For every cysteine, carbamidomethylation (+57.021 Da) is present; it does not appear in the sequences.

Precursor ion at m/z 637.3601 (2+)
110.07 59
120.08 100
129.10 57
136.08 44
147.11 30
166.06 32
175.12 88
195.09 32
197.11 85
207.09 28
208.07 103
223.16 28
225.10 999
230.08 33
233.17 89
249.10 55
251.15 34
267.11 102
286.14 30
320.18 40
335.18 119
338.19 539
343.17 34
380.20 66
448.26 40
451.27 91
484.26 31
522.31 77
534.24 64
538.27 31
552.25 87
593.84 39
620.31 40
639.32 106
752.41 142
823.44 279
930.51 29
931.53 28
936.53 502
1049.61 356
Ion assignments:
- y1 +R, 175.12
- y4 +FSE, 538.27
- y5 +T, 639.32
- y6 +I, 752.41
- y7 +A, 823.44
- y8 +L, 936.53
- y9 +I, 1049.61
- y10++ +H, 593.84
- b2 +SH, 225.10
- b3 +I, 338.19
- b4 +L, 451.27
- b5 +A, 522.31
- b2-H2O, 207.09
- b3-H2O, 320.18
- a2, 197.11
- HI-CO internal, 223.16
- HI internal, 251.15
- immonium H, 110.07
- immonium F, 120.08
Match: SHILAITFSER, firm
Mods: none; Calculated mass: 1272.6826 Da; Mass error: +18.1 ppm; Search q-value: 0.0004; Measured neutral mass: 1272.706 Da

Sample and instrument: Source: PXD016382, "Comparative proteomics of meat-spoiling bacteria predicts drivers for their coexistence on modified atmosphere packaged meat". The digesting enzyme was trypsin. Instrument = Q Exactive HF-X; fragmentation = HCD.